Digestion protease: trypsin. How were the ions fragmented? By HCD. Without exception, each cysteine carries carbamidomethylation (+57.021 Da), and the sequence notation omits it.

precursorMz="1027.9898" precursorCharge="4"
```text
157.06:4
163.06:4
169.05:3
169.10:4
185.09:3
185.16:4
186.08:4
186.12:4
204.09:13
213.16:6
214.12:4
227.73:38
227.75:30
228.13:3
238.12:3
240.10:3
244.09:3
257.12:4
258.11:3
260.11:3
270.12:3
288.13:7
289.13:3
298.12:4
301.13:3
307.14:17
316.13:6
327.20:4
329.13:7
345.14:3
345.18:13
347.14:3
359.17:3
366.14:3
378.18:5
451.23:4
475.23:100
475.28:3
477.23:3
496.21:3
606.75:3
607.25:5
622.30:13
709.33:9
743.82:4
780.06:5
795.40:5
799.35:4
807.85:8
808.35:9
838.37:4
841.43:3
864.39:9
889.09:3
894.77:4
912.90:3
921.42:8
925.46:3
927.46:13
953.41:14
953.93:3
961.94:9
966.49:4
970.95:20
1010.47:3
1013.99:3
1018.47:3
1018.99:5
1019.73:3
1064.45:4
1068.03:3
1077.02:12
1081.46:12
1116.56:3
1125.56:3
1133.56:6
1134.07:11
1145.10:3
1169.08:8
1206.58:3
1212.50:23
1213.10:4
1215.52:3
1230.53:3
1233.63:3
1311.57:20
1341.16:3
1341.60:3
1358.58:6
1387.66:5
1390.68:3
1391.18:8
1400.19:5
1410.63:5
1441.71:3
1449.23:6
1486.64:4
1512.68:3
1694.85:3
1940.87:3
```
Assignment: EWYQQTHEQQQQLNVLVLASSSTVVMQDESFPACK, probability 99%
Formula: C178H274N48O60S2; Calculated mass: 4107.9306 Da; Precursor mass error: -0.1 ppm; Matched intensity: 68%; Backbone bonds with an ion: 24 of 34; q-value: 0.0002
What each peak is:
mz,ion
307.14,y2
378.18,y3
475.23,y4
238.12,y4^2+
622.30,y5
709.33,y6
838.37,y7
953.41,y8
1081.46,y9
1212.50,y10
606.75,y10^2+
1311.57,y11
1410.63,y12
1125.56,y30^3+
316.13,b2
607.25,b4
1230.53,b9
1358.58,b10
1486.64,b11
743.82,b11^2+
807.85,b12^2+
864.39,b13^2+
921.42,b14^2+
1940.87,b15
970.95,b15^2+
1077.02,b17^2+
1133.56,b18^2+
1169.08,b19^2+
1449.23,b25^2+
289.13,y2-H2O
1064.45,y9-NH3
298.12,b2-H2O
799.35,b12-NH3^2+
912.90,b14-NH3^2+
961.94,b15-H2O^2+
1018.47,b16-H2O^2+
1018.99,b16-NH3^2+
1068.03,b17-H2O^2+
1341.16,b23-H2O^2+
1390.68,b24-H2O^2+
1391.18,b24-NH3^2+
288.13,a2
169.10,internal PA
185.16,internal VL-CO
186.12,internal NV-CO
213.16,internal VL
214.12,internal NV
228.13,internal LN
240.10,internal EQ-H2O
244.09,internal QD
257.12,internal QQ
258.11,internal EQ
260.11,internal MQ
327.20,internal LNV
329.13,internal PAC
359.17,internal VMQ
496.21,internal QTHE
808.35,b12^2+ isotope
1134.07,b18^2+ isotope